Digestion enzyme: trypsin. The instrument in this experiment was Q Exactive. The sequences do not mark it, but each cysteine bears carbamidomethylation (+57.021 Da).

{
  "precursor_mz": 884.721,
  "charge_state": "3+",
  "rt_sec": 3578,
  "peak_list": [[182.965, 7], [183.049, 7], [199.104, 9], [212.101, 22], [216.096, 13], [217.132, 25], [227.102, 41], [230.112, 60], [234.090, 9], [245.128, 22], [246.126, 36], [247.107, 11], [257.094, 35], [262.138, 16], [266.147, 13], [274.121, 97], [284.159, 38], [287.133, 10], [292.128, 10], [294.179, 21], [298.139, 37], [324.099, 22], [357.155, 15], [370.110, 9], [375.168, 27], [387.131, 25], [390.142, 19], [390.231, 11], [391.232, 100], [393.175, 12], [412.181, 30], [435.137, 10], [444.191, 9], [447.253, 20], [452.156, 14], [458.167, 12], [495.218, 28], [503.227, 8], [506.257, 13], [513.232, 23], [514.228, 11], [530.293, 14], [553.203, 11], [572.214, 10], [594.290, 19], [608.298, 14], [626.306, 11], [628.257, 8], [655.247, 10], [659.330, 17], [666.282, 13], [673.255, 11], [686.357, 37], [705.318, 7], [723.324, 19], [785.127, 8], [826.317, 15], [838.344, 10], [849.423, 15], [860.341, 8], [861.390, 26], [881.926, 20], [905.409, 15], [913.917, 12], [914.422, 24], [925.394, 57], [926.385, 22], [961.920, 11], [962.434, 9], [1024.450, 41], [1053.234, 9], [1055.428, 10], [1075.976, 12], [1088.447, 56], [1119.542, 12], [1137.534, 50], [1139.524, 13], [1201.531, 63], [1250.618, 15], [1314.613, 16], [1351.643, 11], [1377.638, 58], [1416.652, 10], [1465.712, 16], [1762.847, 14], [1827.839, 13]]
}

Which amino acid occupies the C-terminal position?
K, that is, lysine.

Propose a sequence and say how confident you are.
LCTQYCPEANTILYSDEM[Oxidation]GKDK
ID confidence: confident

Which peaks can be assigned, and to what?
246.126 a2
262.138 y2
274.121 b2
287.133 int. ANT
298.139 int. PEA
357.155 b3-H2O
375.168 b3
387.131 int. CPE
390.142 int. CTQ
390.231 y3
393.175 int. TQY
412.181 int. PEAN
447.253 y4
452.156 int. QYC
458.167 int. CPEA
503.227 b4
530.293 y5-CH4SO
553.203 int. CTQY
594.290 y5
626.306 int. PEANTI
659.330 y6-CH4SO
666.282 b5
705.318 y6-H2O
723.324 y6
826.317 b6
838.344 y7
861.390 y8-CH4SO
881.926 y16-CH4SO++
905.409 y16-NH3++
913.917 y16++
914.422 y16++ isotope
925.394 y8
1024.450 y9-CH4SO
1088.447 y9
1137.534 y10-CH4SO
1201.531 y10
1250.618 y11-CH4SO
1314.613 y11
1465.712 y13-CH4SO
1762.847 y16-CH4SO

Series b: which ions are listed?
b2, b3, b4, b5 and b6.

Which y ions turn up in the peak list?
y2, y3, y4, y5, y6, y7, y8, y9, y10, y11 and y16.